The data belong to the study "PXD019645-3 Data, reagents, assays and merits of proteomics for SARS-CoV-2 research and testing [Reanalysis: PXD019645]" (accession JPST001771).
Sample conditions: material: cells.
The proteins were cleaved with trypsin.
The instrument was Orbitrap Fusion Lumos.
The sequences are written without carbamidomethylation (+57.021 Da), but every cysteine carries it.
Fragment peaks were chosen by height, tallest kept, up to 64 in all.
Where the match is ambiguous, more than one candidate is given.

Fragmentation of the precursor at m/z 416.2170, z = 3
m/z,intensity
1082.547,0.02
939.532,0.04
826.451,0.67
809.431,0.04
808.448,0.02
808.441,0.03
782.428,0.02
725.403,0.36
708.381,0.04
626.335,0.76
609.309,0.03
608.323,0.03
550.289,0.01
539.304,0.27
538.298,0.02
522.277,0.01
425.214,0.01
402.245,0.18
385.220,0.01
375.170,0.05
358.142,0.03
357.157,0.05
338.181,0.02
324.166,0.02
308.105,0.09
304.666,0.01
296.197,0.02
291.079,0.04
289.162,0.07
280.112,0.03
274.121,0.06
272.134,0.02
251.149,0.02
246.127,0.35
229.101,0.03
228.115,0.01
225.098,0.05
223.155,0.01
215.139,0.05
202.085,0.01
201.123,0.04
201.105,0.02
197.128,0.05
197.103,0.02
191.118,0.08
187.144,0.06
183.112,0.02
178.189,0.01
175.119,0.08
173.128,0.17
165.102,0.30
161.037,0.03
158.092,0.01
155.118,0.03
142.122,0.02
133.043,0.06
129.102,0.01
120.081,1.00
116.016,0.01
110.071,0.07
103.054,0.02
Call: FCITVSHLNR
How sure: near certain, 99%
Could also be: none in contention
Modified residues: only the fixed ones; Chemical formula: C54H87N17O15S; Monoisotopic mass: 1245.6288 Da; Error: +0.3 ppm; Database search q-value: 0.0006; Precursor neutral mass: 1245.629 Da; Order not fixed by the main ion series: none
Fragment ions: 110.071 immonium H | 120.081 immonium F | 133.043 immonium C(cam) | 158.092 y1-NH3 | 173.128 int. TV-CO | 175.119 y1 | 183.112 int. TV-H2O | 187.144 int. IT-CO | 197.103 int. SH-CO | 197.128 int. IT-H2O | 201.123 int. TV | 215.139 int. IT | 223.155 int. HL-CO | 225.098 int. SH | 246.127 int. CI-CO | 251.149 int. HL | 272.134 y2-NH3 | 274.121 int. CI | 280.112 a2 | 289.162 y2 | 304.666 y5-H2O++ | 308.105 b2 | 324.166 int. VSH | 338.181 int. SHL | 357.157 int. CIT-H2O | 375.170 int. CIT | 385.220 y3-NH3 | 402.245 y3 | 425.214 int. TVSH | 522.277 y4-NH3 | 539.304 y4 | 550.289 y9++ | 608.323 y5-H2O | 609.309 y5-NH3 | 626.335 y5 | 708.381 y6-NH3 | 725.403 y6 | 808.441 y7-H2O | 809.431 y7-NH3 | 826.451 y7 | 939.532 y8 | 1082.547 y9-NH3